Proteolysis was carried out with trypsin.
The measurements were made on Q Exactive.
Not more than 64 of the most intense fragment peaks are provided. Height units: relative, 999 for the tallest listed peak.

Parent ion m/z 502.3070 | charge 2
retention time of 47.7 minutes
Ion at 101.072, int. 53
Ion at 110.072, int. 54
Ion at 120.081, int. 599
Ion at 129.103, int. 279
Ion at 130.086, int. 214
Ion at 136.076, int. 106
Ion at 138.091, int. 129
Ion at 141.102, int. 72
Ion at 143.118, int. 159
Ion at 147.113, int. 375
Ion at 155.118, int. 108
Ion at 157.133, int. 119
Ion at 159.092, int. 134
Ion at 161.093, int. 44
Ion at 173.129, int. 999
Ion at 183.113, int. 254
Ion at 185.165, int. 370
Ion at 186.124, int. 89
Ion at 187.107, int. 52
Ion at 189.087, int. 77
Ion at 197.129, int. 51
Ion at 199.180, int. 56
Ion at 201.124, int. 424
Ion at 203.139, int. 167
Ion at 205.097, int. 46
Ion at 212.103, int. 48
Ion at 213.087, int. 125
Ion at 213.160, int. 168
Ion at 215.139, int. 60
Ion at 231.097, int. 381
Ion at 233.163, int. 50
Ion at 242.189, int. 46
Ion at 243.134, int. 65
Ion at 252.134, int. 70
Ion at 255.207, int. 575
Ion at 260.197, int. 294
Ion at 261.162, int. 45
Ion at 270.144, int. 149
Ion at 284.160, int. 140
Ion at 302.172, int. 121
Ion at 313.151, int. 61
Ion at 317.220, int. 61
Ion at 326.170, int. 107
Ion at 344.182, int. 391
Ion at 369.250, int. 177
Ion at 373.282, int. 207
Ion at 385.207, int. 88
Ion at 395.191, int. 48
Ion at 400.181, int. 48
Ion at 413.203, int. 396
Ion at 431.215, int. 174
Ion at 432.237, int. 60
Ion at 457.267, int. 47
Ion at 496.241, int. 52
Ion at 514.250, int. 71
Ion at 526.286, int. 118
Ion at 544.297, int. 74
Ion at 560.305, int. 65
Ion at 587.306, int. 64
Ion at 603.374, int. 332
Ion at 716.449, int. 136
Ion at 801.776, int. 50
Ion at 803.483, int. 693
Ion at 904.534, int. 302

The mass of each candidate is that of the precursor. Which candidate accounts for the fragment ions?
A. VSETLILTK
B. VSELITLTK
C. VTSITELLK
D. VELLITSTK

VTSITELLK, labeled C.

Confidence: very high
Fragment assignments: y1-H2O = 129.103, y1-NH3 = 130.086, y1 = 147.113, a2 = 173.129, b2-H2O = 183.113, b2 = 201.124, y2-H2O = 242.189, y2 = 260.197, b3-H2O = 270.144, internal-TSI-H2O = 284.160, internal-TSI = 302.172, internal-ITE-H2O = 326.170, internal-ITE = 344.182, y3 = 373.282, internal-SITE = 431.215, internal-ITEL = 457.267, y5 = 603.374, y6 = 716.449, y7 = 803.483, y8 = 904.534